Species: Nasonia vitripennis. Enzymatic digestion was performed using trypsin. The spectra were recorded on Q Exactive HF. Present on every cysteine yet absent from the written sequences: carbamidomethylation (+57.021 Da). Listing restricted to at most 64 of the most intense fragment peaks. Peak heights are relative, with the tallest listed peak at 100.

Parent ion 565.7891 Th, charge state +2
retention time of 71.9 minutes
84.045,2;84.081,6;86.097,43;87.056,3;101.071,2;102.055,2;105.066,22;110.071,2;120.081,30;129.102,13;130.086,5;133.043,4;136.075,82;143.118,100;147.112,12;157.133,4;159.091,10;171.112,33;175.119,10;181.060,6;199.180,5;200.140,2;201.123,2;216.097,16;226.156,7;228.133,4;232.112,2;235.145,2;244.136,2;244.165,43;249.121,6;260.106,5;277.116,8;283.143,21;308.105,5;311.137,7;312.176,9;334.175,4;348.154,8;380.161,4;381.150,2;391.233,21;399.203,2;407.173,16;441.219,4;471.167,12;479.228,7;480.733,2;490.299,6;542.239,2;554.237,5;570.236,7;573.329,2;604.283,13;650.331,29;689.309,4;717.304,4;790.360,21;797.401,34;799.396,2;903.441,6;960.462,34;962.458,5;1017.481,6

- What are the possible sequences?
  1) AVYFCVFPK [high, 99%]

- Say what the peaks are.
  a2 (143.12); imm Y (136.08); y2 (244.17); y6 (797.40); y7 (960.46); b2 (171.11); imm F (120.08); y5 (650.33); int. YF-CO (283.14); y3 (391.23); int. FCV (407.17); y1-H2O (129.10); y1 (147.11); int. YFC (471.17); int. VYFC (570.24); y2-H2O (226.16); int. YF (311.14); imm K-NH3 (84.08); y4 (490.30); int. CV (260.11); int. FCVF (554.24); y1-NH3 (130.09); int. FC (308.11); imm C(cam) (133.04); b3 (334.18); int. CV-CO (232.11); y6++ (399.20); y7++ (480.73)
Looks chimeric with: SQFEALNIWYEHR [z=3] - y1 (175.12); b2 (216.10); y2 (312.18); y3 (441.22); y4 (604.28); y5 (790.36); y6 (903.44); y7 (1017.48)